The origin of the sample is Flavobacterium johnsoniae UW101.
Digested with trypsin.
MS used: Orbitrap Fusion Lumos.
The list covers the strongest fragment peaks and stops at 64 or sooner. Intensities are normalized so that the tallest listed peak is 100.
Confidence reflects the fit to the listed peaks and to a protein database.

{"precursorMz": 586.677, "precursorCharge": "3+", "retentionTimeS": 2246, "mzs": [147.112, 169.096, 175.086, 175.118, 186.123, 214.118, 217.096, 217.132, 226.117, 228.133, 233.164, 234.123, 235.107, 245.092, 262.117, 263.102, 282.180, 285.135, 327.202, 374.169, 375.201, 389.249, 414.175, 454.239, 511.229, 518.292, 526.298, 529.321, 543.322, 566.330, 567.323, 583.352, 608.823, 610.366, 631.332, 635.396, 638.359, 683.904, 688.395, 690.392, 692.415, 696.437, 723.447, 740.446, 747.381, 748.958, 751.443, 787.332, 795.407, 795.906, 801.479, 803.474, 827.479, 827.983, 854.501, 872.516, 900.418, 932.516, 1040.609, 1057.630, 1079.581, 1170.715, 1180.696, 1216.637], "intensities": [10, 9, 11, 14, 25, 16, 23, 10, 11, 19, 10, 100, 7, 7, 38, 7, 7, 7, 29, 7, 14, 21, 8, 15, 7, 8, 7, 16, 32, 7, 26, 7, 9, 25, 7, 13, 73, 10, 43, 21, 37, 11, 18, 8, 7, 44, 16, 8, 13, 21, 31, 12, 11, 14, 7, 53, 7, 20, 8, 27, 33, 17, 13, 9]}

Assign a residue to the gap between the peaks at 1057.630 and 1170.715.
The separation is 113.085, consistent with leucine or isoleucine (L/I) at residue mass 113.084.

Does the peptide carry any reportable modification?
Yes: carbamidomethylation on K7.

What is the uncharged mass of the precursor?
1757.009 Da, which is the difference m/z − 1.00728 multiplied by 3.

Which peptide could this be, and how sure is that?
NFINVLK[Carbamidomethyl]ALGLENKK
Confidence: probable

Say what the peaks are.
m/z 147.112: y1
m/z 389.249: y3
m/z 518.292: y4
m/z 688.395: y6
m/z 801.479: y7
m/z 872.516: y8
m/z 1057.630: y9
m/z 529.321: y9 2+
m/z 1170.715: y10
m/z 635.396: y11 2+
m/z 692.415: y12 2+
m/z 748.958: y13 2+
m/z 262.117: b2
m/z 375.201: b3
m/z 854.501: y8-H2O
m/z 1040.609: y9-NH3
m/z 683.904: y12-NH3 2+
m/z 740.446: y13-NH3 2+
m/z 245.092: b2-NH3
m/z 234.123: a2
m/z 186.123: internal NV-CO
m/z 214.118: internal NV
m/z 228.133: internal IN
m/z 327.202: internal INV

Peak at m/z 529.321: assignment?
m/z 529.321 corresponds to y9 2+, i.e. the last 9 residues (KALGLENKK), charge 2+.